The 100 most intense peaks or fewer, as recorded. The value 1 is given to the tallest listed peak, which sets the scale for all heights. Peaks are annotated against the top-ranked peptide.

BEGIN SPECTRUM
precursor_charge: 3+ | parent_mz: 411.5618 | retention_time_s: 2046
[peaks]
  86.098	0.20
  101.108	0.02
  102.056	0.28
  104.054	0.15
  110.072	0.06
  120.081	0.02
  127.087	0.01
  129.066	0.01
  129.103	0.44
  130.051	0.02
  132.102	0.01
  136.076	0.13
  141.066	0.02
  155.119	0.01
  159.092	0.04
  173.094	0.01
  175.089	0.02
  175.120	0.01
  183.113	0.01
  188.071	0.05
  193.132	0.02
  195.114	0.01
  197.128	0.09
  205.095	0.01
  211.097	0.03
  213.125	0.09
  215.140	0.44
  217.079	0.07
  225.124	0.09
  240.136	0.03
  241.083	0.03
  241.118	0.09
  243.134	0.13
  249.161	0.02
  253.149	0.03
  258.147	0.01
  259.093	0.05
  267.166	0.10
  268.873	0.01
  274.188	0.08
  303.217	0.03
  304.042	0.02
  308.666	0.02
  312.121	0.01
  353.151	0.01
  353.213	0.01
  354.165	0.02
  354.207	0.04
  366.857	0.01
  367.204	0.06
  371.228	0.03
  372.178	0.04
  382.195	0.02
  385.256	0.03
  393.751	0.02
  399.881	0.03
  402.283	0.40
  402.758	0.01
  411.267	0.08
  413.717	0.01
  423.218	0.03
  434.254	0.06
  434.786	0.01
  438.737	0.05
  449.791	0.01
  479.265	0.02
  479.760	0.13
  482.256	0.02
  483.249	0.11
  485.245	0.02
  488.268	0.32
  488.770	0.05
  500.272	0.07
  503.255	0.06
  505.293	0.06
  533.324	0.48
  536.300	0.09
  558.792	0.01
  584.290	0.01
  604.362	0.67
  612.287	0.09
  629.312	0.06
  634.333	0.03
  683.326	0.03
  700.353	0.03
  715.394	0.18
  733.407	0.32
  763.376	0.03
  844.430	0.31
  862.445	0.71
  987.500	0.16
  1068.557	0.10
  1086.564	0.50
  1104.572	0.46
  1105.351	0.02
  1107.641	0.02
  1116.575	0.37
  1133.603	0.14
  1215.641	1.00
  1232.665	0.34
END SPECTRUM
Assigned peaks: 274.19 is y2 +RV, 402.28 is y3 +K, 533.32 is y4 +M, 267.17 is y4^2, 604.36 is y5 +A, 733.41 is y6 +E, 367.20 is y6^2, 862.45 is y7 +E, 488.27 is y8^2 +I, 1104.57 is y9 +E, 258.15 is b2 +KE, 371.23 is b3 +I, 500.27 is b4 +E, 629.31 is b5 +E, 700.35 is b6 +A, 385.26 is y3-NH3, 193.13 is y3-NH3^2, 715.39 is y6-H2O, 844.43 is y7-H2O, 423.22 is y7-NH3^2, 479.27 is y8-H2O^2, 479.76 is y8-NH3^2, 1086.56 is y9-H2O, 240.14 is b2-H2O, 241.12 is b2-NH3, 354.21 is b3-NH3, 482.26 is b4-H2O, 483.25 is b4-NH3, 612.29 is b5-NH3, 683.33 is b6-NH3, 101.11 is a1, 1232.67 is p, 215.14 is int(EI-CO), 225.12 is int(EI-H2O), 241.08 is int(EE-H2O), 243.13 is int(EI), 259.09 is int(EE), 354.17 is int(EIE-H2O), 372.18 is int(EIE), 86.10 is imm. L/I, 102.06 is imm. E, 104.05 is imm. M, 488.77 is y8^2 13C
Sequence: KEIEEAMKRV (confidence 99%)
Precursor mass error: +3.3 ppm
Cleavages seen: 8 of 9
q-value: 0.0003
Protein: Serine/arginine-rich splicing factor 11 (SRSF11, Q05519)
Protein positions: 217-226
Taxon: Homo sapiens
Residues the ladder does not order: R9-V10

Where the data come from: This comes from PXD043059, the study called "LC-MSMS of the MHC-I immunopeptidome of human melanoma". Sample: Homo sapiens. Conditions of this sample: extract: MHC class I immunoprecipitated peptides. No enzymatic digestion preceded the measurement of these peptides. The instrument used was orbitrap.